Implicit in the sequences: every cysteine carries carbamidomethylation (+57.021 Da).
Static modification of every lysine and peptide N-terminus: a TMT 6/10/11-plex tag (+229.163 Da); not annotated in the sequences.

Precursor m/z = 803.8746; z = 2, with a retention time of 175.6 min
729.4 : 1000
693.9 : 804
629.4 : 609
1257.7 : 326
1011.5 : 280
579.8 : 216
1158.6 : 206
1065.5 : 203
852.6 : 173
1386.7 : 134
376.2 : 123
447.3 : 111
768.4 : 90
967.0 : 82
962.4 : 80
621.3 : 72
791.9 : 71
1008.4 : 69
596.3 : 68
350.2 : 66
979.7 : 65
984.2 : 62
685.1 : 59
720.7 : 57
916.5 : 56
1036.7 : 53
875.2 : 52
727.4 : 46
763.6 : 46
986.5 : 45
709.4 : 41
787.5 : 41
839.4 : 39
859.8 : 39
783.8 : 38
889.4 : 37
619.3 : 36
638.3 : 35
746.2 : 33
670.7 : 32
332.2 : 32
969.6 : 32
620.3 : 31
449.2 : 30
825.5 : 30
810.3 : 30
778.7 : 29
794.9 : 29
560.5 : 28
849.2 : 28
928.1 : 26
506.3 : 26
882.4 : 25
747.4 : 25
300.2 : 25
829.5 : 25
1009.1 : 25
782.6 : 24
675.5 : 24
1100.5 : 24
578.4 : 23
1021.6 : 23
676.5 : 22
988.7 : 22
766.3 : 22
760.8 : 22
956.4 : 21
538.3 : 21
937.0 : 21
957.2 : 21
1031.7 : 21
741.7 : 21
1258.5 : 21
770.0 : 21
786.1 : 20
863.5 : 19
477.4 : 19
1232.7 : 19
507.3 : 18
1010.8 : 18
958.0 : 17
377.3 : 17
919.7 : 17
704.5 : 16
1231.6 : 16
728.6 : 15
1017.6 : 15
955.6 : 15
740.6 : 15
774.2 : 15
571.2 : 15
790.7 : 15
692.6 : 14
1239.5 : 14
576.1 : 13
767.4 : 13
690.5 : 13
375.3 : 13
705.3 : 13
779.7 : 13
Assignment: NYNFGGEFVEAM (prob. 0.99)
PTMs: only the fixed ones | Elemental formula: C70[13C]4H104N15[15N]O22S | Monoisotopic mass: 1605.7336 Da | Mass error: +0.6 ppm | Matched intensity: 22% | Backbone bonds with an ion: 9 of 11 | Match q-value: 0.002 | Source protein: Nuclear cap-binding protein subunit 1 (NCBP1, Q09161) | Protein's organism: Homo sapiens
Peak labels: 332.2 [y(3)-H2O], 350.2 [y(3)], 449.2 [y(4)], 578.4 [y(5)-H2O], 596.3 [y(5)], 621.3 [b(3)], 768.4 [b(4)], 794.9 [p-H2O 2+], 825.5 [b(5)], 839.4 [y(8)], 882.4 [b(6)], 986.5 [y(9)], 1011.5 [b(7)], 1100.5 [y(10)], 1158.6 [b(8)], 1257.7 [b(9)], 1258.5 [b(9) 13C], 1386.7 [b(10)]

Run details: Sampled organism(s): Homo sapiens. Experimental condition: run type: fraction series; strain: Jurkat; material: cells; health: T-cell acute lymphoblastic leukemia cell line; time: 4 hours; tmt channels: vehicle (DMSO) x3, ALV1 1 µM, ALV2 1 µM; fraction: 9. The digest was prepared with trypsin. Instrument: Orbitrap Fusion Lumos; fragmentation: CID. Fragment tolerance: 0.5 m/z.